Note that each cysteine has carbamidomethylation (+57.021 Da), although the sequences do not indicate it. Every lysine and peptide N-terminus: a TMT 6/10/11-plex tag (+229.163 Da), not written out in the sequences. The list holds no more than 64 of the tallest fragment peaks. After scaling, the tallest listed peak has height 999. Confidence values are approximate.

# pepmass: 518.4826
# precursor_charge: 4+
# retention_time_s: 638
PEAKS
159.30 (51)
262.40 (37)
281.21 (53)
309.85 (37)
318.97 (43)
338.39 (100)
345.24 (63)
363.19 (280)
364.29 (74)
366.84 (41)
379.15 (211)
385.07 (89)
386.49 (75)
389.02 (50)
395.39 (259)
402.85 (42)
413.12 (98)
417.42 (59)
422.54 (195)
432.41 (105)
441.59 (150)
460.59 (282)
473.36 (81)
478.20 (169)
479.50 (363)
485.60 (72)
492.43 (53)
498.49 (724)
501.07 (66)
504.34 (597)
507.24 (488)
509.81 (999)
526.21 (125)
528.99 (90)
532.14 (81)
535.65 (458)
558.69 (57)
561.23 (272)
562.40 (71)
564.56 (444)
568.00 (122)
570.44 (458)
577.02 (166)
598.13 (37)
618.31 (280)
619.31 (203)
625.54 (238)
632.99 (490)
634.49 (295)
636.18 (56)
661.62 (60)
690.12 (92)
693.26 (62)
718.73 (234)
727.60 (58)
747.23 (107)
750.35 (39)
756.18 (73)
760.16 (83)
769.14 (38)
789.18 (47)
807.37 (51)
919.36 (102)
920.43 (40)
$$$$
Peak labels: 363.19 y(3), 478.20 y(4), 636.18 y(6), 693.26 y(7), 750.35 y(8), 807.37 y(9), 577.02 y(12)(2+), 385.07 y(12)(3+), 634.49 y(13)(2+), 504.34 y(15)(3+), 561.23 b(3), 618.31 b(4), 919.36 b(6), 528.99 b(7)(2+), 632.99 b(9)(2+), 690.12 b(11)(2+), 532.14 b(14)(3+), 570.44 b(15)(3+), 395.39 y(9)-H2O(2+), 564.56 b(8)(2+) or b(15)-H2O(3+), 364.29 y(3) isotope, 562.40 b(3) isotope, 920.43 b(6) isotope
Candidates, best first:
#1 DSEGWDHAHGGGTGDTSR [firm]
PTMs: only the fixed ones
Molecular formula: C81[13C]4H124N27[15N]O33
Calculated mass: 2069.8990 Da
Cleavages seen: 11 of 17
Protein match: Rabphilin-3A (Rph3a, P47708)
Residues: 244-261
Species: Mus musculus
Stretches of unproven order: D1-E3, A8-H9, T13-G14, T16-R18

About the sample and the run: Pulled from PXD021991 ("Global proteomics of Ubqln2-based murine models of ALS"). Species in the dataset: Homo sapiens and Mus musculus. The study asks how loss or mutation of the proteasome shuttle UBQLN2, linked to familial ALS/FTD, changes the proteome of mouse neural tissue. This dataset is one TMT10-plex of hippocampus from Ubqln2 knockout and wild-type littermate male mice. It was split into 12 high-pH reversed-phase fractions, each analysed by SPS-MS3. Experimental condition: material: hippocampus; tmt channels: Ubqln2 knockout and wild type littermates mixed; method: TMT10-plex SPS-MS3, Orbitrap Fusion; fraction: 4. The proteins had been digested by trypsin. Precursor fragmentation: CID. Fragment tolerance: 0.5 m/z.